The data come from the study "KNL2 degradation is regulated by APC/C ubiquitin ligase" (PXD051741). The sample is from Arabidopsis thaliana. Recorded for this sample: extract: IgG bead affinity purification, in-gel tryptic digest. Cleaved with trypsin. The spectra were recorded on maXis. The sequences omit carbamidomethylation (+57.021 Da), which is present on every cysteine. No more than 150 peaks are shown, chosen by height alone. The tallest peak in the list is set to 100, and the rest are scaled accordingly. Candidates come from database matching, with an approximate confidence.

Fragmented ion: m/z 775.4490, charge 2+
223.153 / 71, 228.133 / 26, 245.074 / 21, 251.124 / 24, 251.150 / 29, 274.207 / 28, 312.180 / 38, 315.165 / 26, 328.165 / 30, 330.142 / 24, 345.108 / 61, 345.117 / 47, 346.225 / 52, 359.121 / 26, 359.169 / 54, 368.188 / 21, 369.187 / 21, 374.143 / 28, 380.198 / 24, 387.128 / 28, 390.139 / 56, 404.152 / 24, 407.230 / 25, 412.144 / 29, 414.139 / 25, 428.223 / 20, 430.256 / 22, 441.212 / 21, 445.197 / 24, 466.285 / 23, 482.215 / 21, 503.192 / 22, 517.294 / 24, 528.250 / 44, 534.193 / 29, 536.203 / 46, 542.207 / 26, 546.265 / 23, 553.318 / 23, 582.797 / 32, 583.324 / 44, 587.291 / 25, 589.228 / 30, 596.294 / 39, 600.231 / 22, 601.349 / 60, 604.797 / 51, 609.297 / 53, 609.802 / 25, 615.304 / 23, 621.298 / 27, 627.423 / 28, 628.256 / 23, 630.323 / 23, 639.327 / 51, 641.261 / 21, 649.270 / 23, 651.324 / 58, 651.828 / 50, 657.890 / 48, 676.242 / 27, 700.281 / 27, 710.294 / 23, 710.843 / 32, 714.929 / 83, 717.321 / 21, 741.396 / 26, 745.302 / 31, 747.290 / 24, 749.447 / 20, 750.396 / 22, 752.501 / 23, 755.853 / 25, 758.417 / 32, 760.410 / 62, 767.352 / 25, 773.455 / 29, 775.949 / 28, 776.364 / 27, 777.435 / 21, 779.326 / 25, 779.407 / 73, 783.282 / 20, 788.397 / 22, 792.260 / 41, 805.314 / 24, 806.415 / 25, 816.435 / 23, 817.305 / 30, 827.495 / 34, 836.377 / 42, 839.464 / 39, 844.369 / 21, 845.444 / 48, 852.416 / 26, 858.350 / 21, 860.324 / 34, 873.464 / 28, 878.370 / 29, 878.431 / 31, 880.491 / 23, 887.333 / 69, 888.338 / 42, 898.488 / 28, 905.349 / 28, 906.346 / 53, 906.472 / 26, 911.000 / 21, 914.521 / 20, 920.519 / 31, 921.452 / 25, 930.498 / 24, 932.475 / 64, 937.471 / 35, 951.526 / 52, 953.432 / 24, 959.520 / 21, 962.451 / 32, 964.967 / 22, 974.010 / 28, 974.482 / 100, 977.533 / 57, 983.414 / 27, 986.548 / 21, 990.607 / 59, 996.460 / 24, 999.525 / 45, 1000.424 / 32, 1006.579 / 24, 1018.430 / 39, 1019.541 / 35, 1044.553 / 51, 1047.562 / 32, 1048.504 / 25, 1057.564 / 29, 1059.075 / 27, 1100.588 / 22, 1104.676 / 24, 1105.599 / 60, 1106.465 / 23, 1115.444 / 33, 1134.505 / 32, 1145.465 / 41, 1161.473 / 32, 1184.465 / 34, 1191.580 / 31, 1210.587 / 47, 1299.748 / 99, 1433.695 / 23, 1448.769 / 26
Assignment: HIISLLDQIEGIAK (fairly high)
Precursor mass error: -2.6 ppm
Intensity explained: 7%
Bond coverage: 5 of 13
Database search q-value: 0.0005
Order not shown by the fragments: H1-I2, I3-L5, D7-Q8, E10-K14
Ion assignments: 223.153: a2; 251.150: b2; 346.225: b3-H2O; 517.294: y5; 873.464: y8; 920.519: b8; 986.548: y9; 1299.748: y12